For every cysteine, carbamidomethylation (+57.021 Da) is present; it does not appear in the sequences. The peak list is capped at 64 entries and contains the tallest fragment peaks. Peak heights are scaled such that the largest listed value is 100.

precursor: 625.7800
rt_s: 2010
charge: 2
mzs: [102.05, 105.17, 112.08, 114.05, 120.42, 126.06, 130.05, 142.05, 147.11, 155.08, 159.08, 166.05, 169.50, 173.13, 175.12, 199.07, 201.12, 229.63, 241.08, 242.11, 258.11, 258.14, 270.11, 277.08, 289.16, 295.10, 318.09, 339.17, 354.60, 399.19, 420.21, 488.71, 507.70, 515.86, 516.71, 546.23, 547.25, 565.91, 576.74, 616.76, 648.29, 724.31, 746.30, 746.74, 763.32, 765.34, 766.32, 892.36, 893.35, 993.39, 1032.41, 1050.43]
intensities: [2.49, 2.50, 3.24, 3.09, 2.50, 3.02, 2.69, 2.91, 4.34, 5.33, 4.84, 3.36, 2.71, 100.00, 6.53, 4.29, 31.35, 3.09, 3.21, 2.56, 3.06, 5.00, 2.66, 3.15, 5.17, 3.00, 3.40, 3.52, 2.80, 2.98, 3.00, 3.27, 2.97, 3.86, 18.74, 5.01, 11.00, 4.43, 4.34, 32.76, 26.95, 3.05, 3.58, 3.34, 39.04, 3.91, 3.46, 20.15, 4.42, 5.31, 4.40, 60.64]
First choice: SIGTEN[Deamidated]TEENR
Posterior probability: 0.99
Lower-ranked matches: none
Modified residues: deamidation on N6
Formula: C48H79N15O24
Theoretical neutral mass: 1249.5422 Da
Intensity explained: 76%
From protein: Fructose-bisphosphate aldolase A (ALDOA, P04075)
Residues: 46-56
Taxon: Homo sapiens
Residues whose order the peaks leave open: S1-I2
Peak identities: a2 at 173.13 | y9 at 1050.43 | y6 at 763.32 | precursor-H2O++ at 616.76 | b2 at 201.12 | y5 at 648.29 | y7 at 892.36 | y9-H2O++ at 516.71 | y4 at 547.25 | y1 at 175.12 | y8 at 993.39 | y2 at 289.16 | b3 at 258.14 | int(GT) at 159.08 | y9-H2O at 1032.41 | y6-NH3 at 746.30 | immonium E at 102.05

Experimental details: Sample from Homo sapiens. The sample: material: colorectal tissue, microdissected cells (FFPE); clinical group: adenoma. Fragment ions were generated by HCD.